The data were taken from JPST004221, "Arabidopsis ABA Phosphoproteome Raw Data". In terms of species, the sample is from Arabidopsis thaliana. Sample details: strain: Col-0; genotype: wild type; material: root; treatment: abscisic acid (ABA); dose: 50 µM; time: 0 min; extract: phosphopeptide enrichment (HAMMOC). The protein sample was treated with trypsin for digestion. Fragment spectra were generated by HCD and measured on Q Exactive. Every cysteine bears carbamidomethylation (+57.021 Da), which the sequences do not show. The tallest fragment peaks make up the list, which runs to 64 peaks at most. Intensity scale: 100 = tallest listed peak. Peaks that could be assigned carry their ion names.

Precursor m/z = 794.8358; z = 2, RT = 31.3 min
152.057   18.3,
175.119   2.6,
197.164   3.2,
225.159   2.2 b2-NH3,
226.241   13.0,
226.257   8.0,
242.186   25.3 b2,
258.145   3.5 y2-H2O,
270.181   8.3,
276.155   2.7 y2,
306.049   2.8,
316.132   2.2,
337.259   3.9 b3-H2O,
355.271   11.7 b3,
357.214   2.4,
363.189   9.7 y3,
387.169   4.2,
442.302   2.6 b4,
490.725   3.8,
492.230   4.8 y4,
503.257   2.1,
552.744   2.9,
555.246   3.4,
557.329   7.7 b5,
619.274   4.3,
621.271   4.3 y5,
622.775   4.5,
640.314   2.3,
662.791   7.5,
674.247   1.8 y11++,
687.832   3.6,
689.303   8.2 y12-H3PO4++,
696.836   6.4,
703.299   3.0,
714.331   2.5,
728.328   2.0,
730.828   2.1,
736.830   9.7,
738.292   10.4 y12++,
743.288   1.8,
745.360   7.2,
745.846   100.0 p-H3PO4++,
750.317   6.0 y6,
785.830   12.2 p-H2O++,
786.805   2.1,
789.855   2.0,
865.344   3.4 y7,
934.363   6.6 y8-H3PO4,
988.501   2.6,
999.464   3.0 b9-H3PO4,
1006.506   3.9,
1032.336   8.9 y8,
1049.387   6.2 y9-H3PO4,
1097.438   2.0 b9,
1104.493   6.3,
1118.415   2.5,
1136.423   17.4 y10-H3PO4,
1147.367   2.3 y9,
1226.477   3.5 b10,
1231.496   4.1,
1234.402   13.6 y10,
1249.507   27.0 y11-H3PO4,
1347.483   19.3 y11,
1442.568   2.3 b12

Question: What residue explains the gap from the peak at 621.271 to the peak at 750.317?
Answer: The peaks are 129.046 apart, matching glutamate (E) with residue mass 129.043.

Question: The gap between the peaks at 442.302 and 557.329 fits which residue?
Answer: Gap 115.027: aspartate (D), residue mass 115.027.

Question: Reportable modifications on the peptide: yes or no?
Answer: Yes. Modification list: phosphorylation on S6.

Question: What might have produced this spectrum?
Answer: {"LKLSDS(ph)DEEESEK": 0.99}

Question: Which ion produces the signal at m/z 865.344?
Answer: The annotation at m/z 865.344 is y7, which stands for the last 7 residues (DEEESEK), charge 1+.

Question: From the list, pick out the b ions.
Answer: b2, b3, b4, b5, b9, b10 and b12.